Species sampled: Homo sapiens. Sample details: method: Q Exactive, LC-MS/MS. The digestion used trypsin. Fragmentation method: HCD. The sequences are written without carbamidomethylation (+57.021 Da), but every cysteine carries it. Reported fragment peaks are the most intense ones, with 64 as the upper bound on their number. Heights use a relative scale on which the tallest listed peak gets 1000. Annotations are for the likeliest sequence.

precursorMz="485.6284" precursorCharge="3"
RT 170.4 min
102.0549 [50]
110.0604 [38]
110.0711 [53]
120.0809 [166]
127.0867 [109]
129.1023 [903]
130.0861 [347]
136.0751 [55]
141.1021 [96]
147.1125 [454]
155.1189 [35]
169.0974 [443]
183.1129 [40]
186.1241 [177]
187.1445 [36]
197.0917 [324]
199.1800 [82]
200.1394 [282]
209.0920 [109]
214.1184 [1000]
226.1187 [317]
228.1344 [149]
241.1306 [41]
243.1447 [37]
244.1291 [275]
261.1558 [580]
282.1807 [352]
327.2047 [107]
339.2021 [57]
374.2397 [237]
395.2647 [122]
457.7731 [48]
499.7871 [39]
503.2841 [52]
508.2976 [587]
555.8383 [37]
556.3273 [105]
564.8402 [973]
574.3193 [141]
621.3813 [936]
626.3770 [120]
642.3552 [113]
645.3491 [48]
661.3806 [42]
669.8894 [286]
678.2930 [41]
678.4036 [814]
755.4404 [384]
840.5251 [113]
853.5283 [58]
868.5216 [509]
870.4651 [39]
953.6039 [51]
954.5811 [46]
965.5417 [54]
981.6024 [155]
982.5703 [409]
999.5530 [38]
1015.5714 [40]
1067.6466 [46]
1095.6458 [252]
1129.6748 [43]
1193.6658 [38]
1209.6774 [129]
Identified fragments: y1 = 147.1125, y2 = 261.1558, y3 = 374.2397, y4 = 503.2841, y5 = 574.3193, y8(2+) = 457.7731, y9(2+) = 508.2976, y10(2+) = 564.8402, y11(2+) = 621.3813, y12(2+) = 678.4036, b2 = 214.1184, b3 = 327.2047, y1-H2O = 129.1023, y1-NH3 = 130.0861, y2-H2O = 243.1447, y2-NH3 = 244.1291, y9-NH3(2+) = 499.7871, y10-H2O(2+) = 555.8383, y10-NH3(2+) = 556.3273, y12-NH3(2+) = 669.8894, b2-NH3 = 197.0917, a2 = 186.1241, internal-NI-CO = 200.1394, internal-NI = 228.1344, immonium E = 102.0549
First choice: VNILTRLAAELNK, 0.99
PTMs: none
Chemical formula: C64H115N19O19
Precursor mass error: +1.2 ppm
Explained intensity: 65%
Bonds covered: 10 of 12
Source protein: Propionyl-CoA carboxylase alpha chain, mitochondrial (PCCA, P05165)
Position in protein: 636-648
Precursor neutral mass: 1453.863 Da
Order not fixed by the main ion series: R6-A8